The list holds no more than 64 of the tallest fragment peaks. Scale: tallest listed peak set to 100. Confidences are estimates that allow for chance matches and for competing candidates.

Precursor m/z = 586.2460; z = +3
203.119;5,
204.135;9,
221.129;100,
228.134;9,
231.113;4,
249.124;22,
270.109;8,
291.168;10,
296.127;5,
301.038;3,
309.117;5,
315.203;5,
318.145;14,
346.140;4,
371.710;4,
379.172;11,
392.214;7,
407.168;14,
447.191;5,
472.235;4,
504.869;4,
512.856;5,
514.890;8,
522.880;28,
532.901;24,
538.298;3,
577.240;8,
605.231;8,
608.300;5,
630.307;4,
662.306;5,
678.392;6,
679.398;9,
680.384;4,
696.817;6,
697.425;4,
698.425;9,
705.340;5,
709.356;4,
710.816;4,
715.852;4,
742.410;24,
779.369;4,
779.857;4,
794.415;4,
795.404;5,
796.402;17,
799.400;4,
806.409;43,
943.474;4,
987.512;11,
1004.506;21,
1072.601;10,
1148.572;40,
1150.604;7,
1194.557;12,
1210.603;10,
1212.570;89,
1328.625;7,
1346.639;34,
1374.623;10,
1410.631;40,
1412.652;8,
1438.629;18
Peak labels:
ion	m/z
y2 +GK	204.135
y3 +S	291.168
y4 +T	392.214
y7 +GM(ox)L	709.356
y8 +P	806.409
y9 +H	943.474
y9++	472.235
y12 +PGD	1212.570
b2 +TF	249.124
y8-CH4SO	742.410
y12-CH4SO	1148.572
y12-H2O	1194.557
y13-H2O++	662.306
y14-H3PO4	1410.631
b2-H2O	231.113
b3-H3PO4	318.145
b4-H3PO4	447.191
a2	221.129
internal PGD	270.109
internal PGDH	407.168
Match: TFS(ph)EPGDHPGM(ox)LTSGK
Confidence: probable
Close rivals: n/a
Modified residues: phosphorylation on S3 and oxidation on M11
Formula: C71H110N19O29PS
Precursor mass error: -0.8 ppm
Intensity explained: 55%
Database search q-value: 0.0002
Species: Homo sapiens
Observed mass: 1755.716 Da

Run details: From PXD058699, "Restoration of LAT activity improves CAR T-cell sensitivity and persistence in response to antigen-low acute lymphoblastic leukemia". The sample analysed here came from Homo sapiens. Enzymatic digestion was performed using trypsin. What were the spectra measured on? Q Exactive HF-X. Processing: isotope clusters collapsed and converted to charge 1; other peaks left as measured.